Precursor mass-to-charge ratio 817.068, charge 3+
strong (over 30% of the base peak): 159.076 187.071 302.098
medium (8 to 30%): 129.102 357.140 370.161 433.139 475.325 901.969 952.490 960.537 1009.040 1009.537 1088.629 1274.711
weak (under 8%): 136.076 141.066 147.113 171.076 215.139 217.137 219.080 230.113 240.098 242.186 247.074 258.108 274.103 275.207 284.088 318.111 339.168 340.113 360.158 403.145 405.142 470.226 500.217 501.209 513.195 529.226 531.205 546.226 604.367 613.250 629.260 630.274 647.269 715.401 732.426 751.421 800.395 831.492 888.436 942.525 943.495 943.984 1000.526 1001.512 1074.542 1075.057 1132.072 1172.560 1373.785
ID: DADMLTGDEQVWKEVQESLKK - 0.99
Explained intensity: 83%; Bonds covered: 16 of 20; Source protein: Histone-lysine N-methyltransferase SMYD3 (SMYD3, Q9H7B4); Position in protein: 272-292; Organism: Homo sapiens; Measured neutral mass: 2448.182 Da; Residues whose order the peaks leave open: D1-A2, G7-E9, S18-L19
Ion assignments: 147.113 y1 | 275.207 y2 | 475.325 y4 | 604.367 y5 | 732.426 y6 | 831.492 y7 | 960.537 y8 | 1088.629 y9 | 1274.711 y10 | 1373.785 y11 | 751.421 y12^2+ | 901.969 y15^2+ | 952.490 y16^2+ | 1009.040 y17^2+ | 1074.542 y18^2+ | 1132.072 y19^2+ | 187.071 b2 | 302.098 b3 | 433.139 b4 | 546.226 b5 | 647.269 b6 | 129.102 y1-H2O | 715.401 y6-NH3 | 942.525 y8-H2O | 943.984 y16-NH3^2+ | 1000.526 y17-NH3^2+ | 284.088 b3-H2O | 629.260 b6-H2O | 159.076 a2 | 274.103 a3 | 405.142 a4 | 215.139 int LT | 219.080 int DM-CO | 230.113 int EQ-CO | 240.098 int EQ-H2O | 242.186 int LK | 247.074 int DM | 258.108 int EQ | 318.111 int ADM | 360.158 int DML | 403.145 int TGDE | 1009.537 y17^2+ isotope

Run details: In terms of species, the sample is from Homo sapiens. Enzyme: trypsin. Note that fragmentation was by HCD.